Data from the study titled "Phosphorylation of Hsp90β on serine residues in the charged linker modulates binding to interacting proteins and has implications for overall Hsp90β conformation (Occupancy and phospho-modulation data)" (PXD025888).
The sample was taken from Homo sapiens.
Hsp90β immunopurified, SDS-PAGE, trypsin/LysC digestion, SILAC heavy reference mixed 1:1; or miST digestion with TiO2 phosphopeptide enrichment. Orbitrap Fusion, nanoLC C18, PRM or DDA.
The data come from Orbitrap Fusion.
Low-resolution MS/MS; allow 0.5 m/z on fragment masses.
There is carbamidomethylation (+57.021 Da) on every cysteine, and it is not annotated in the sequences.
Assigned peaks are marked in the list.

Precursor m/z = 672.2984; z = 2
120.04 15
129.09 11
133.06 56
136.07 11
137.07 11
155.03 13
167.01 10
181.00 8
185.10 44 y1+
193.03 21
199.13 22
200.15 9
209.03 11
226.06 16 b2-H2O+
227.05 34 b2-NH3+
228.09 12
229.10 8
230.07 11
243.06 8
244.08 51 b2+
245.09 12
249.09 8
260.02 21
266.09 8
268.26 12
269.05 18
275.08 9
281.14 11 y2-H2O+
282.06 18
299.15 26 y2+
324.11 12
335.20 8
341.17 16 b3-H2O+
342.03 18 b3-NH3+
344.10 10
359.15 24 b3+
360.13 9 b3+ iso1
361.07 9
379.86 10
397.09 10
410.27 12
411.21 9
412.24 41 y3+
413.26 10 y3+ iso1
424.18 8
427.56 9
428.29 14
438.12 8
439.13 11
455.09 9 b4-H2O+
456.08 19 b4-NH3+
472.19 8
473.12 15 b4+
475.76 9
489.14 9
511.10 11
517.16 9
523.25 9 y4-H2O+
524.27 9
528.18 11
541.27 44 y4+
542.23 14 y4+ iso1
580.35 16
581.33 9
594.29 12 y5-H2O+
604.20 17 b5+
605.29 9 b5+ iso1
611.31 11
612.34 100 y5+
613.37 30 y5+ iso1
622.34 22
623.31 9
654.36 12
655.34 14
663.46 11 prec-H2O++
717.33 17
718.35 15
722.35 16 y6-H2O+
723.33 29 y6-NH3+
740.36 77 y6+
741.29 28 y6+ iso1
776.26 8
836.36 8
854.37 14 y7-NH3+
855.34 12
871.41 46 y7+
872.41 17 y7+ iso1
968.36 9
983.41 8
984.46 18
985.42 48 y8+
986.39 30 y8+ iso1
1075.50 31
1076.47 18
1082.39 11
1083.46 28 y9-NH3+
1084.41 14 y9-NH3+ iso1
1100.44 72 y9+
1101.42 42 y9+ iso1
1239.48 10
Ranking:
#1 DQDNMQAELNR(+10)	firm
Chemical formula: C45[13C]6H84N14[15N]4O22S
Calculated mass: 1342.5811 Da
Mass error: +0.9 ppm
Intensity explained: 57%
Organism: Homo sapiens
Measured neutral mass: 1342.582 Da
Residues whose order the peaks leave open: D1-Q2